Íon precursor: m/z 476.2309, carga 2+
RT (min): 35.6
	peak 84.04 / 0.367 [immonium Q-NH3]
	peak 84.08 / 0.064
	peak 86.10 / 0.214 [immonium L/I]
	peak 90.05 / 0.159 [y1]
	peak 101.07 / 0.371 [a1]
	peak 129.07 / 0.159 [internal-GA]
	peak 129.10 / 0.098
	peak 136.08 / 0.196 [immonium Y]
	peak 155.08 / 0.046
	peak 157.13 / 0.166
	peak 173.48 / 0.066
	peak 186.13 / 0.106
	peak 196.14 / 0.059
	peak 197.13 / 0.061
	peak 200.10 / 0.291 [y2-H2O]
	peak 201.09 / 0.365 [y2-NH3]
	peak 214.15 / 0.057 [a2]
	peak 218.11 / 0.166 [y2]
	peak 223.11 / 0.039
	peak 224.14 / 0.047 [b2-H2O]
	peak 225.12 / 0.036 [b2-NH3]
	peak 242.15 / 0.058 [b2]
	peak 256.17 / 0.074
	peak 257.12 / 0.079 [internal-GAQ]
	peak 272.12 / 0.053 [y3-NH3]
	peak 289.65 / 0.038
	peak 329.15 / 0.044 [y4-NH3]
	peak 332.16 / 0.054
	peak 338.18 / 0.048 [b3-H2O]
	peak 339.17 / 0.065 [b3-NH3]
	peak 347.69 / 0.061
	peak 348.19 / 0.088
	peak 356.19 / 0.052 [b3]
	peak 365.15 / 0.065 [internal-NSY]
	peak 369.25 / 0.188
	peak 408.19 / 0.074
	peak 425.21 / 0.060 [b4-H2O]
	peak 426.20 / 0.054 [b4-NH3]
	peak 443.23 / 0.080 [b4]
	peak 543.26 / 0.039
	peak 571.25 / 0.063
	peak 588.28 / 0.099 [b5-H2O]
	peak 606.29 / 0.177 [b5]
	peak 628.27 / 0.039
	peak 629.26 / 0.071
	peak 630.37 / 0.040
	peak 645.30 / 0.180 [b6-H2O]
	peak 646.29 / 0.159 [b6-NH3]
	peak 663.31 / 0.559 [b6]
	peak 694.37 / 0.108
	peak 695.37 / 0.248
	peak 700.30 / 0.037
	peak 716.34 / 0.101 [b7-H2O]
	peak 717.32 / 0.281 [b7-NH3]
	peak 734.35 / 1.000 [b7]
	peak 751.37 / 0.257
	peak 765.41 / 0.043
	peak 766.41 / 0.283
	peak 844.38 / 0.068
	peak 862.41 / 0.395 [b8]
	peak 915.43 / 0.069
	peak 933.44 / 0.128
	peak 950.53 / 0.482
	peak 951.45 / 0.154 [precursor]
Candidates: {"QLNSYGAQA": "almost certain"}
Modified residues: none | Elemental formula: C40H62N12O15 | Monoisotopic mass: 950.4458 Da | Share of listed intensity explained: 66% | Bond coverage: 7 of 8 | Observed mass: 950.447 Da | Order taken from the database: Q1-L2

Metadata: The sample is from Homo sapiens. The sample: run type: fraction series; strain: SK-N-MC expressing HLA-A*02:01; material: cells; health: Ewing sarcoma; treatment: untreated; extract: HLA class I peptides (bb7.2 immunoprecipitation); fraction: 9. There was no protease digestion in this experiment. Source instrument: Orbitrap Fusion.